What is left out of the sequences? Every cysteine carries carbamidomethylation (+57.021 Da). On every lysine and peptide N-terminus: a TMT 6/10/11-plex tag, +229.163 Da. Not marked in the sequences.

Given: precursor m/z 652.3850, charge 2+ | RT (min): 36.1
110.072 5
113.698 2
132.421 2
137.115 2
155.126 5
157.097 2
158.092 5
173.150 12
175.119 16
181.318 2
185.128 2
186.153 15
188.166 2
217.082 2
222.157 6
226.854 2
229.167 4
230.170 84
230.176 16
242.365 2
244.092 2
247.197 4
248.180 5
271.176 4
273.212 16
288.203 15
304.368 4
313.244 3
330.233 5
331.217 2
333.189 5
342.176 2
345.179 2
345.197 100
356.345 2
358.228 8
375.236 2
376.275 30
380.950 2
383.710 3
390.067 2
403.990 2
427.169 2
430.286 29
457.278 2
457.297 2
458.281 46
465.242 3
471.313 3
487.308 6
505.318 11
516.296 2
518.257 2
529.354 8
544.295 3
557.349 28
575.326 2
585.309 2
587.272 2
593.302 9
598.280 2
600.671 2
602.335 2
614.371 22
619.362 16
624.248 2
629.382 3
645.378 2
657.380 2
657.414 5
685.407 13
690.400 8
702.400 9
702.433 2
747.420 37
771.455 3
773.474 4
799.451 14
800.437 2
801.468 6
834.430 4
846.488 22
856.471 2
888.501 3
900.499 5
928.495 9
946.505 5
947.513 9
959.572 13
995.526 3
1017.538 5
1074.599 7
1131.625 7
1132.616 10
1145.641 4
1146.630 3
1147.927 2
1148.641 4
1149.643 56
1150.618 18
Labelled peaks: 376.275 = y1 +K | 505.318 = y2 +E | 619.362 = y3 +N | 690.400 = y4 +A | 747.420 = y5 +G | 846.488 = y6 +V | 959.572 = y7 +I | 345.197 = b1 +D | 458.281 = b2 +I | 557.349 = b3 +V | 614.371 = b4 +G | 685.407 = b5 +A | 799.451 = b6 +N | 928.495 = b7 +E | 487.308 = y2-H2O | 602.335 = y3-NH3 | 430.286 = a2 | 529.354 = a3 | 657.414 = a5 | 771.455 = a6 | 900.499 = a7 | 157.097 = int. VG | 244.092 = int. NE | 342.176 = int. VGAN | 230.170 = cleaved tag
Call: DIVGANEK 99%
Elemental formula: C51[13C]8H100N12[15N]2O18; Monoisotopic mass: 1302.7549 Da; Precursor error: +0.4 ppm; Intensity explained: 57%; Cleavages seen: 7 of 7; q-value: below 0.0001; Protein match: Kynureninase (KYNU, Q16719); Protein's organism: Homo sapiens; Observed mass: 1302.755 Da

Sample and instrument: Sample origin: Homo sapiens. The sample: run type: fraction series; material: cells; fraction: 3. Digestion enzyme: trypsin. Recorded with HCD fragmentation (instrument: Q Exactive HF).